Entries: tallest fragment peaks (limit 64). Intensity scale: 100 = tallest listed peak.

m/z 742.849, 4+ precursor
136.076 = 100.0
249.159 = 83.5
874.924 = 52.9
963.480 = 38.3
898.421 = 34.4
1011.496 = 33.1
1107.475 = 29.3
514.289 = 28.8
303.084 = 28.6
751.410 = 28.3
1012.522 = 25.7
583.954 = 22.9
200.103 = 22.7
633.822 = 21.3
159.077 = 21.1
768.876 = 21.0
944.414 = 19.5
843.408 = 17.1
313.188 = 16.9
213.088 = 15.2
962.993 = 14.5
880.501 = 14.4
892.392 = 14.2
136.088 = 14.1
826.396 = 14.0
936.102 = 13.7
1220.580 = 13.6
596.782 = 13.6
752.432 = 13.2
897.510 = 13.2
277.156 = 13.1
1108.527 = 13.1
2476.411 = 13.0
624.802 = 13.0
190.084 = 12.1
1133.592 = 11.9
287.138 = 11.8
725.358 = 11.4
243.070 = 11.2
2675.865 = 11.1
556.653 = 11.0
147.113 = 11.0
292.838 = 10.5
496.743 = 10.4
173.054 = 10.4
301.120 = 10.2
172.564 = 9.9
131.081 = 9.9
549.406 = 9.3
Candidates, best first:
#1 YIDEYHTQGLPDSSGTAGISHAVM[Oxidation]GFAK: probable, 90%
Modified residues: oxidation on M24
Calculated mass: 2967.3709 Da
Matched intensity: 41%
Backbone bonds with an ion: 9 of 27
Protein match: chitinase (AO090020000207, Q2U4T9)
Residues: 25-52
Measured neutral mass: 2967.367 Da
Fragment ions:
immonium Y	136.076
y1	147.113
a2	249.159
b2	277.156
int(TQG)	287.138
y15^2	725.358
y16^2	768.876
y17^2	826.396
y18^2	874.924
y9	963.480
b9	1107.475
y11	1133.592
b10	1220.580

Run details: Organisms in this study: Lathyrus oleraceus and Aspergillus oryzae RIB40. Recorded for this sample: material: aqueous extract of colonized pea; time: 7 days; medium: whole yellow pea (solid-state fermentation). The protease used was trypsin. The mass spectrometer was Orbitrap Exploris 480.